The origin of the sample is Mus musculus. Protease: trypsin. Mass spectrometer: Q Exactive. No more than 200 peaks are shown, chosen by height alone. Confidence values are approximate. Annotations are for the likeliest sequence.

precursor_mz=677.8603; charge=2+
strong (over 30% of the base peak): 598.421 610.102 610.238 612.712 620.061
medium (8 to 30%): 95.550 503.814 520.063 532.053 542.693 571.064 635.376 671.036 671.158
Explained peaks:
| m/z | ion |
|---|---|
| 610.238 | b5 |
Peptide candidates: {"HDLEDLSLRTR": "60%"}
Measured neutral mass: 1353.706 Da